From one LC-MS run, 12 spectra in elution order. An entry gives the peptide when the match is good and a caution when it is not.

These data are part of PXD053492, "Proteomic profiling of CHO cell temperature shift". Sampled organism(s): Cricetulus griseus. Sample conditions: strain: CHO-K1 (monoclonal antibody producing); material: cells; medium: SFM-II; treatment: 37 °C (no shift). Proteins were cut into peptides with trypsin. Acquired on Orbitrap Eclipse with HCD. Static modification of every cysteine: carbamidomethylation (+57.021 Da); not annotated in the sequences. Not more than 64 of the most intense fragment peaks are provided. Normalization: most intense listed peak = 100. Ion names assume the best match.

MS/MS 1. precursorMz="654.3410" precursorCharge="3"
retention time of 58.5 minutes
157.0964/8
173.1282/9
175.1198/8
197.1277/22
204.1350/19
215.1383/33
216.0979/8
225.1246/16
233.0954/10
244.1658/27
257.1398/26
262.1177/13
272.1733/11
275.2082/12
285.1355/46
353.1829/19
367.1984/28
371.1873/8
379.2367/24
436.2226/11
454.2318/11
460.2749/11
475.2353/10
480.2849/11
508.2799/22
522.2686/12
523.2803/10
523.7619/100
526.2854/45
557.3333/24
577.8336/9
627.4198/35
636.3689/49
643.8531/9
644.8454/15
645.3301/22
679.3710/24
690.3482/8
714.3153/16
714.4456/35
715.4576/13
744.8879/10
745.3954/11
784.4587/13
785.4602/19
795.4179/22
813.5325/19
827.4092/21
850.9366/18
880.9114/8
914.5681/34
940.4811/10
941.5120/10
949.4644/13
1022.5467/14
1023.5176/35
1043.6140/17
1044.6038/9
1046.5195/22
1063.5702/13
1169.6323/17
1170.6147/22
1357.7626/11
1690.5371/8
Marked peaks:
275.21  y2 +KK
627.42  y6
714.45  y7 +S
813.53  y8 +V
914.57  y9 +T
1043.61  y10 +E
643.85  y12++ +DQ
679.37  y13++ +A
744.89  y14++ +M
795.42  y15++ +T
371.19  b3 +ELQ
577.83  y11-NH3++
850.94  y16-NH3++
225.12  b2-H2O
353.18  b3-H2O
454.23  b4-H2O
215.14  a2
745.40  y14++ M+1
First choice: ELQTMADQETVSPAAIKK picked at isotope +1
Confidence in the match: 99%
Elemental formula: C83H142N22O30S | Residues the ladder does not order: E1-Q3, D7-Q8, P13-I16

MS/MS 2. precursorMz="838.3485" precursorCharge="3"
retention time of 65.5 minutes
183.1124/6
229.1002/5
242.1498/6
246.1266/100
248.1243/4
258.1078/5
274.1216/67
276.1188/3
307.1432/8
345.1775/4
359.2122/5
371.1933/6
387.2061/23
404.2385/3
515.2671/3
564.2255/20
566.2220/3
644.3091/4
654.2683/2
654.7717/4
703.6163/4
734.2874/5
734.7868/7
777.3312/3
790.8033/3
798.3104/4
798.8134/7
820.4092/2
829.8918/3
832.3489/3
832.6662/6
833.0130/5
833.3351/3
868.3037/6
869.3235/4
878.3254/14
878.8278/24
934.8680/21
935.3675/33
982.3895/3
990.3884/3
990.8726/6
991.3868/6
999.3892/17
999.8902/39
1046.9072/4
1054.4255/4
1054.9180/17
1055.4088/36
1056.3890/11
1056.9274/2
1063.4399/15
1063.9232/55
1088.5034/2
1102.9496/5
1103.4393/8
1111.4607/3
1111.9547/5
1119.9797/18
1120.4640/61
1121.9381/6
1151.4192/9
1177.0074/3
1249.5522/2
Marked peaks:
307.14  y2 +CK
564.23  y4 +PC
868.30  y7 +GSC
1151.42  y10 +PGE
654.27  y11++ +R
734.29  y12++ +C
798.31  y13++ +Q
878.33  y14++ +C
934.87  y15++ +L
999.39  y16++ +E
274.12  b2 +CL
387.21  b3 +I
515.27  b4 +Q
644.31  b5 +E
1103.44  b18++
869.32  y14-H2O++
990.39  y16-H2O++
990.87  y16-NH3++
1054.43  y17-H2O++
1054.92  y17-NH3++
1111.46  y18-NH3++
246.13  a2
359.21  a3
832.35  parent-NH3+++
242.15  int. IQ
258.11  int. QE
371.19  int. IQE
654.77  y11++ M+1
734.79  y12++ M+1
798.81  y13++ M+1
878.83  y14++ M+1
935.37  y15++ M+1
999.89  y16++ M+1
1111.95  y18-NH3++ M+1
First choice: CLIQELCQCRPGEGSCPCCK picked at isotope +1
Confidence in the match: 98%
Elemental formula: C97H162N32O34S6 | Protein match: Twisted gastrulation BMP signaling modulator 1 (Twsg1, G3HZ28) | Residues: 37-56 | Residues the ladder does not order: C1-L2, P11-E13, G14-C16, P17-C18, C19-K20

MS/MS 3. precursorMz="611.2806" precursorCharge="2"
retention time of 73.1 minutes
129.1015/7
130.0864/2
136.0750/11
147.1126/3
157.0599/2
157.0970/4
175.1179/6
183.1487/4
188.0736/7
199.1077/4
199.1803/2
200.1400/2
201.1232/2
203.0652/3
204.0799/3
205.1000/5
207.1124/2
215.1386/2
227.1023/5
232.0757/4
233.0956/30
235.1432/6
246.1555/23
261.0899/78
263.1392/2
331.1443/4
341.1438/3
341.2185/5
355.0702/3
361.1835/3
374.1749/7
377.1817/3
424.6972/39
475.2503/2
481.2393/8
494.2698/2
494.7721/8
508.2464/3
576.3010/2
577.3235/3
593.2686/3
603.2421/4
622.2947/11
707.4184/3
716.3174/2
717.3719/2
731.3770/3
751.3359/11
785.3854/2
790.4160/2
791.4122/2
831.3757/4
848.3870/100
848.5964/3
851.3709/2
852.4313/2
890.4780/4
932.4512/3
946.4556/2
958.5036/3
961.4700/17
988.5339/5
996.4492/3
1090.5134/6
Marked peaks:
175.12  y1 +R
246.16  y2 +A
361.18  y3 +D
508.25  y4 +F
622.29  y5 +N
751.34  y6 +E
848.39  y7 +P
424.70  y7++
961.47  y8 +L
481.24  y8++
1090.51  y9 +E
261.09  b2 +ME
374.17  b3 +L
233.10  a2
199.11  int. PE-CO
227.10  int. PE
341.14  int. PEN
603.24  int. PENFD
First choice: MELPENFDAR
Confidence in the match: 99%
Elemental formula: C52H80N14O18S | Protein match: Cathepsin B (Ctsb, G3H0L9) | Residues: 78-87 | Cleavage: one end was not made by the enzyme | Residues the ladder does not order: none

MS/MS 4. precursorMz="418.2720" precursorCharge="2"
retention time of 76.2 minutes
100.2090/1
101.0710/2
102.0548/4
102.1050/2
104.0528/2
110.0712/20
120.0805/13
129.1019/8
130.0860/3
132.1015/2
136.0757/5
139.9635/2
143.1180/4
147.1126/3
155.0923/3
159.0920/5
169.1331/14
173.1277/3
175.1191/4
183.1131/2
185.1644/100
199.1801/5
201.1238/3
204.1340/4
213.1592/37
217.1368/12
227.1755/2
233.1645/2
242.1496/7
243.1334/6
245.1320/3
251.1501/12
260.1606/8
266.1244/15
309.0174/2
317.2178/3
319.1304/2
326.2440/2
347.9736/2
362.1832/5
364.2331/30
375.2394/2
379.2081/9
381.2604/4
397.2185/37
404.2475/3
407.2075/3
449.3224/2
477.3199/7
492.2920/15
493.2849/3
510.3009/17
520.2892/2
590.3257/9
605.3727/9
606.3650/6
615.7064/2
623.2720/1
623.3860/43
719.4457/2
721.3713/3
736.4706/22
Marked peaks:
132.10  y1 +L
260.16  y2 +Q
397.22  y3 +H
510.30  y4 +L
623.39  y5 +L
736.47  y6 +L
213.16  b2 +VL
326.24  b3 +L
242.15  y2-H2O
243.13  y2-NH3
379.21  y3-H2O
492.29  y4-H2O
606.37  y5-NH3
719.45  y6-NH3
185.16  a2
199.18  int. LL-CO
227.18  int. LL
251.15  int. LH
266.12  int. HQ
364.23  int. LLH
477.32  int. LLLH
101.07  imm. Q
110.07  imm. H
First choice: VLLLHQL
Confidence in the match: 50%
Other candidates: VILIHQI (50%)

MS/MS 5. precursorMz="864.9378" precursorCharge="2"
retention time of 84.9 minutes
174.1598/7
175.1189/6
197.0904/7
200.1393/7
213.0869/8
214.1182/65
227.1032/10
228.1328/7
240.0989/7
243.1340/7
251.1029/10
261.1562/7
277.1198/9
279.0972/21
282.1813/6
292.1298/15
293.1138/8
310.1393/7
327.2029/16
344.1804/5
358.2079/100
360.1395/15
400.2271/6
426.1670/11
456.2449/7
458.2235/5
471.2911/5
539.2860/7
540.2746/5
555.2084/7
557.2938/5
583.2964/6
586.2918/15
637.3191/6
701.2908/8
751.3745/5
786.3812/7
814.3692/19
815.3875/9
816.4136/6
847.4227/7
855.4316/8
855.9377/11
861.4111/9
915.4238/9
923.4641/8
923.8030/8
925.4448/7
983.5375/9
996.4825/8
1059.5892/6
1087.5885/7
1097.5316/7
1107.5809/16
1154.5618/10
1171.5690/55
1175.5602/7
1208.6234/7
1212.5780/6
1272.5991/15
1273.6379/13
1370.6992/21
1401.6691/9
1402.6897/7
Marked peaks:
261.16  y3 +GGK
358.21  y4 +P
471.29  y5 +I
861.41  y8 +NM(ox)E
1171.57  y11 +PNV
586.29  y11++
1401.67  y13 +ET
214.12  b2 +VN
327.20  b3 +I
456.24  b4 +E
557.29  b5 +T
1107.58  y11-CH4SO
1154.56  y11-NH3
1208.62  y12-CH4SO
197.09  b2-NH3
539.29  b5-H2O
637.32  b6-NH3
855.43  parent-H2O++
200.14  int. NI-CO
228.13  int. NI
243.13  int. IE
344.18  int. IET
458.22  int. NIET
701.29  int. PNVNM(ox)E
855.94  parent-H2O++ M+1
First choice: VNIETPNVNM(ox)EIPGGK picked at isotope +1
Confidence in the match: 99%
Elemental formula: C73H122N20O26S | Residues the ladder does not order: V1-N2, P6-V8, N9-E11, G14-K16

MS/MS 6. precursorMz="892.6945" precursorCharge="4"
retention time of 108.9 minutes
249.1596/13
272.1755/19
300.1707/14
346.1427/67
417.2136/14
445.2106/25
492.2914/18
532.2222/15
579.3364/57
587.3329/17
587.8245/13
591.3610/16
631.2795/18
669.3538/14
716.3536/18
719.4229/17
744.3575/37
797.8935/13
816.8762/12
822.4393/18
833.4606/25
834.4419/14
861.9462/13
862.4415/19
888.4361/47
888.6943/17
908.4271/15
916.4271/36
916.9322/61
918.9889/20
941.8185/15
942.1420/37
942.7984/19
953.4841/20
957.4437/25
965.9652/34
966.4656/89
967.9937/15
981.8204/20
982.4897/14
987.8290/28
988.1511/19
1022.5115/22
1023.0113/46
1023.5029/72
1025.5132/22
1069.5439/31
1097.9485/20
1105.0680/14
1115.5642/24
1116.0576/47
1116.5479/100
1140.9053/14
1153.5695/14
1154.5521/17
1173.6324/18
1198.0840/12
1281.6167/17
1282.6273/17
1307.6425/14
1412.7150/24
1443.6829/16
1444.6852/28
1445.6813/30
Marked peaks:
492.29  y4
591.36  y5 +V
719.42  y6 +Q
834.44  y7 +N(deam)
587.82  y10++ +PDK
669.35  y11++ +Y
862.44  y14++ +KEE
918.99  y15++ +I
1069.54  y18++ +SDV
1105.07  y19++ +A
1307.64  y22++ +FEE
1412.72  y24++ +PI
942.14  y24+++
987.83  y25+++ +H
1025.51  y26+++ +L
1140.91  y29+++ +SQM
744.36  b6
816.88  b14++
1116.06  b19++
346.14  b3-NH3
716.35  a6
888.44  parent-NH3++++
888.69  parent-NH3++++ M+1
First choice: FSQMLHPIFEEASDVIKEEYPDKN(deam)QVVFAR
Confidence in the match: 55%
Other candidates: other (45%)

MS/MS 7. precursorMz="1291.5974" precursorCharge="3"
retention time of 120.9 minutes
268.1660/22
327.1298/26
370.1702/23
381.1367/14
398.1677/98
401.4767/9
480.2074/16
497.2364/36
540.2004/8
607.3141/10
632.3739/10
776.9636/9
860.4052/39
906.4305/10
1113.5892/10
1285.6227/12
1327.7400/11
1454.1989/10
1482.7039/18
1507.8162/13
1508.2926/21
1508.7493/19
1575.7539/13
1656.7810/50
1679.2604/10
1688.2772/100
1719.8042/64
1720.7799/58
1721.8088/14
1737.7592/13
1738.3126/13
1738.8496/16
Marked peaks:
607.31  y5
1719.80  y14
860.41  y14++
1454.20  y25++
1482.70  y26++ +G
1688.28  y30++
327.13  b3 +DNP
398.17  b4 +A
497.24  b5 +V
1679.26  y30-H2O++
381.14  b4-NH3
480.21  b5-NH3
268.17  int. PAV
First choice: DNPAVPENAGPPSHIIGDEEIPENCLEQLEMGFPR picked at isotope +1
Confidence in the match: 50%
Other candidates: DNPAVPEN(deam)AGPPSHIIGDEEIPENCLEQLEMGFPR (10%); other (40%)

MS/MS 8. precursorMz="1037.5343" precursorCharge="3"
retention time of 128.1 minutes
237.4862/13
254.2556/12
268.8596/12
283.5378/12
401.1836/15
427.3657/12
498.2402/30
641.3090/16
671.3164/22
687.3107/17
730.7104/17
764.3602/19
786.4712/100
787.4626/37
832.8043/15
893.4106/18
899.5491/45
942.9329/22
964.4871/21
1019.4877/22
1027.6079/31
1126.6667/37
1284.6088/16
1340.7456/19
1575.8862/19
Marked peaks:
786.47  y8
899.55  y9 +L
1027.61  y10 +Q
1126.67  y11 +V
764.36  b7
893.41  b8 +E
942.93  b17++
First choice: AFSDPFVEAEKSNLAYDVVQLPTGLTGIK picked at isotope +1
Confidence in the match: 55%
Other candidates: AFSDPFVEAEKSNIAYDVVQLPTGLTGIK picked at isotope +1 (20%); AFSDPFVEAEKSN(deam)LAYDVVQLPTGLTGIK (15%)

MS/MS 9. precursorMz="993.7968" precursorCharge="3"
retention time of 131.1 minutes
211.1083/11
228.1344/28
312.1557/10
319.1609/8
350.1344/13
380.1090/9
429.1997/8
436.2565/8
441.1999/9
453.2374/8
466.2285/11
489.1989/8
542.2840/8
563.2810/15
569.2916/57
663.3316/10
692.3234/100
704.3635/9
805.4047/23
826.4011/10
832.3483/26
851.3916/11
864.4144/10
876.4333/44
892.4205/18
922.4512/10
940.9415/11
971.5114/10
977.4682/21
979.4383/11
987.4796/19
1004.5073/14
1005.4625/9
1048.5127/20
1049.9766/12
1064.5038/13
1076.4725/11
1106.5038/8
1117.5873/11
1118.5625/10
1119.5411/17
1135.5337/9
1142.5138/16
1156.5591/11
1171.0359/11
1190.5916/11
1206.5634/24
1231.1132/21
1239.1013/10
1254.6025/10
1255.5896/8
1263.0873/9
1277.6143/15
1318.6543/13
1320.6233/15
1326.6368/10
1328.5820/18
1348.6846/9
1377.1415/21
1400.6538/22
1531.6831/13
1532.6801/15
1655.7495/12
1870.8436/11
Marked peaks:
704.36  y6
876.43  y8 +GD
977.47  y9 +T
1048.51  y10 +A
1119.54  y11 +A
1190.59  y12 +A
1318.65  y14 +GA
1064.50  y21++
569.29  b6
922.45  b11
1156.56  b13 +YA
1400.65  b15 +ED
987.48  parent-H2O+++
436.26  int. PIPGA
First choice: VGDSPIPGAGAYAEDM(ox)IGAAAATGDGDILMR picked at isotope +1
Confidence in the match: 90%
Elemental formula: C125H200N34O46S2 | Protein match: N(4)-(Beta-N-acetylglucosaminyl)-L-asparaginase (Aga, G3HGM6) | Residues: 235-265 | Residues the ladder does not order: V1-I6, P7-G10, Y12-A13, E14-D15, M16-I17, G18-A19, G24-D25, G26-R31

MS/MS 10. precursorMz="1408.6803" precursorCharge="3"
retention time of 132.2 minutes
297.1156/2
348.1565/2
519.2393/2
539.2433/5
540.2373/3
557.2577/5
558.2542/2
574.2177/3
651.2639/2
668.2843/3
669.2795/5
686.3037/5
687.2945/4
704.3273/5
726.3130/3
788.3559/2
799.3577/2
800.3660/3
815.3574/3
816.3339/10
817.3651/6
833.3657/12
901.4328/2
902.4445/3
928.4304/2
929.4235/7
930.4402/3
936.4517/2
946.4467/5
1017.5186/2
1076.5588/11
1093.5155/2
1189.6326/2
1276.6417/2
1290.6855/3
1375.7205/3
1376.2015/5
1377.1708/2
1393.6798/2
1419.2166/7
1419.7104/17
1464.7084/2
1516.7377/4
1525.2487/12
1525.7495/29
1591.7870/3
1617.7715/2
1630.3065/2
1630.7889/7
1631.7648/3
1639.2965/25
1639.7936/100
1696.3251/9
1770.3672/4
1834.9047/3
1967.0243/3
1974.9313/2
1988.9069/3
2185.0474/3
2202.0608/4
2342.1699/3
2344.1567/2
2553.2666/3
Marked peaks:
1076.56  y9
1189.63  y10 +L
1290.69  y11 +T
2342.17  y21
1276.64  y23++ +PL
1419.22  y26++ +SPT
1525.25  y28++ +PD
1639.30  y30++ +PM
557.26  b5
686.30  b6 +E
833.37  b7 +F
946.45  b8 +I
1516.74  y28-NH3++
1630.31  y30-H2O++
1630.79  y30-NH3++
539.24  b5-H2O
540.24  b5-NH3
668.28  b6-H2O
669.28  b6-NH3
815.36  b7-H2O
816.33  b7-NH3
928.43  b8-H2O
929.42  b8-NH3
348.16  int. AEF
1419.71  y26++ M+1
1525.75  y28++ M+1
1639.79  y30++ M+1
First choice: ELENAEFIPMPDSPTPLSAAFSESEKDTLPYEELQGLK picked at isotope +1
Confidence in the match: 90%
Elemental formula: C188H288N42O66S | Residues the ladder does not order: E1-A5, P9-M10, P11-D12, S13-T15, P16-L17, S18-D27, P30-K38

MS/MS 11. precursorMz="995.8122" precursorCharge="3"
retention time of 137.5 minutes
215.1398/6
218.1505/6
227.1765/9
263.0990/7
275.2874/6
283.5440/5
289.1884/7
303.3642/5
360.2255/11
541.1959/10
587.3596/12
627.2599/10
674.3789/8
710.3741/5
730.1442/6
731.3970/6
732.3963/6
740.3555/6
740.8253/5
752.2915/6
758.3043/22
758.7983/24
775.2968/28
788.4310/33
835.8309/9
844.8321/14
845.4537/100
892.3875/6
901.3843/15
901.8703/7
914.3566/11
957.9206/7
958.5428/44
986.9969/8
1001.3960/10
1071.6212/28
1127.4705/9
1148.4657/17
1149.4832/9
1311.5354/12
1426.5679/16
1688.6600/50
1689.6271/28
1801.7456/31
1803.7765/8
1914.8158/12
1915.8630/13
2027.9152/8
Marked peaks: none made
First choice: no peptide assigned

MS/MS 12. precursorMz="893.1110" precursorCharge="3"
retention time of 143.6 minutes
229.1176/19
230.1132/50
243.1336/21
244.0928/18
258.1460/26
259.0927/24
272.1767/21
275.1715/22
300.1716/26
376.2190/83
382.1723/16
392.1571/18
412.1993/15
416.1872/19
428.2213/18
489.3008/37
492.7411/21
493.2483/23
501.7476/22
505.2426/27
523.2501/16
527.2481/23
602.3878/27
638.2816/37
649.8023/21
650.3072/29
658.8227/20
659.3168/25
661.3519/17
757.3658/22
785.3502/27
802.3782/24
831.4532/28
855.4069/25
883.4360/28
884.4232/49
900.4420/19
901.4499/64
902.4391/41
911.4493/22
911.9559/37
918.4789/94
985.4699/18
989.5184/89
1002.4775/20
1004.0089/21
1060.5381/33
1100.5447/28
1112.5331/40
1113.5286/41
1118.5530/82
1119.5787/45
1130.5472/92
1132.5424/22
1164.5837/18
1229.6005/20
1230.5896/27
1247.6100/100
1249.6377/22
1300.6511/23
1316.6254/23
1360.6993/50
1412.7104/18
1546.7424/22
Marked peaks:
275.17  y2 +QK
376.22  y3 +T
489.30  y4 +L
602.39  y5 +L
831.45  y7 +ND
918.48  y8 +S
989.52  y9 +A
1118.55  y10 +E
1247.61  y11 +E
1360.70  y12 +L
802.38  b7
901.45  b8 +V
1002.48  b9 +T
1130.55  b10 +Q
1316.63  b11 +W
258.15  y2-NH3
1100.54  y10-H2O
1229.60  y11-H2O
1230.59  y11-NH3
523.25  b5-NH3
638.28  b6-NH3
785.35  b7-NH3
883.44  b8-H2O
884.42  b8-NH3
985.47  b9-NH3
1112.53  b10-H2O
1113.53  b10-NH3
1412.71  b12-NH3
229.12  int. LD
230.11  int. TQ
243.13  int. LE
259.09  int. EE
272.18  int. WL-CO
300.17  int. WL
527.25  int. PNSLD
First choice: QPNSLDFVTQWLEEASNDLLTQK picked at isotope +1
Confidence in the match: 99%
Elemental formula: C118H182N30O41 | Residues the ladder does not order: Q1-F7, N17-D18, Q22-K23